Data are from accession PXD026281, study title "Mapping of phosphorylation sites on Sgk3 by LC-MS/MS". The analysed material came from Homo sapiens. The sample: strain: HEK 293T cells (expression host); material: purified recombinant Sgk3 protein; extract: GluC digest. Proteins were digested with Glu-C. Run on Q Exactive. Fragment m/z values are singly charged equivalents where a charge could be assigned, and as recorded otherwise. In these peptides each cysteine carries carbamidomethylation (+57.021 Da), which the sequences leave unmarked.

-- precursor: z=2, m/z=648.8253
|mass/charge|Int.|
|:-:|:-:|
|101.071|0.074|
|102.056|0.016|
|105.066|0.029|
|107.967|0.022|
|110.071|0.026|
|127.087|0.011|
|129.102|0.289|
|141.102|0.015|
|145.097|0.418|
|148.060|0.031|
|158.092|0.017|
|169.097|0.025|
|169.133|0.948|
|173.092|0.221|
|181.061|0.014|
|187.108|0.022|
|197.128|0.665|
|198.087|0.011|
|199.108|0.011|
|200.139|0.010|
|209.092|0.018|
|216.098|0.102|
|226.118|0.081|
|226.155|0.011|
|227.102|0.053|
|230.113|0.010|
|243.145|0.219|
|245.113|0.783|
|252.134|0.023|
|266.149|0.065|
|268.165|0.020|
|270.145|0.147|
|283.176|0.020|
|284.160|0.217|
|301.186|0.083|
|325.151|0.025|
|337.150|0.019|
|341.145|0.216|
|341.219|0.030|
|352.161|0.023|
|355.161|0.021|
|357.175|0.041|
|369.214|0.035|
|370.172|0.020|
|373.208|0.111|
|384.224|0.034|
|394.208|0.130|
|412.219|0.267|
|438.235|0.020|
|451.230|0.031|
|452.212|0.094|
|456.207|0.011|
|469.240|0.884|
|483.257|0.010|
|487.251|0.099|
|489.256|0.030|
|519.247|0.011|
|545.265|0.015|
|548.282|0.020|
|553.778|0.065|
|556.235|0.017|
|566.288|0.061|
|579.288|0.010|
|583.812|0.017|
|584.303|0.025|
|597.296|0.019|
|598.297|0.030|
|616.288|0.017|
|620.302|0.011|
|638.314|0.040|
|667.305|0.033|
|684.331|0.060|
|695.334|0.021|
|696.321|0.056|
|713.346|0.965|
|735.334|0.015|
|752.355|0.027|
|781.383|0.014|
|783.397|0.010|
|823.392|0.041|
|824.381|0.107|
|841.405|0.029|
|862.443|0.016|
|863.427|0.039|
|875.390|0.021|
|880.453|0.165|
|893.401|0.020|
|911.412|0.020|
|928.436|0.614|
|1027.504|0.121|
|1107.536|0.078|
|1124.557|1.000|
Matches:
1. TAPVSQPENKPE - very high
Modifications: none | Molecular formula: C55H89N15O21 | Explained intensity: 86% | Bond coverage: 11 of 11 | Taxon: Homo sapiens | Measured neutral mass: 1295.636 Da
Interpreted peaks:
148.060: y(1)+
245.113: y(2)+
373.208: y(3)+
487.251: y(4)+
616.288: y(5)+
713.346: y(6)+
357.175: y(6)++
841.405: y(7)+
928.436: y(8)+
1027.504: y(9)+
1124.557: y(10)+
598.297: y(11)++
173.092: b(2)+
270.145: b(3)+
369.214: b(4)+
584.303: b(6)+
227.102: y(2)-H2O+
469.240: y(4)-H2O+
695.334: y(6)-H2O+
696.321: y(6)-NH3+
823.392: y(7)-H2O+
824.381: y(7)-NH3+
911.412: y(8)-NH3+
456.207: y(8)-NH3++
1107.536: y(10)-NH3+
553.778: y(10)-H2O++
252.134: b(3)-H2O+
438.235: b(5)-H2O+
566.288: b(6)-H2O+
145.097: a(2)+
341.219: a(4)+
141.102: int(AP-CO)
169.097: int(AP)
169.133: int(PV-CO)
187.108: int(VS)
197.128: int(PV)
198.087: int(SQ-H2O)
216.098: int(SQ)
226.118: int(QP)
226.155: int(KP)
243.145: int(NK)
266.149: int(PVS-H2O)
268.165: int(APV)
284.160: int(PVS)
337.150: int(QPE-H2O)
341.145: int(PEN)
355.161: int(QPE)
412.219: int(PVSQ)
638.314: int(PVSQPE)
101.071: Imm-Q
102.056: Imm-E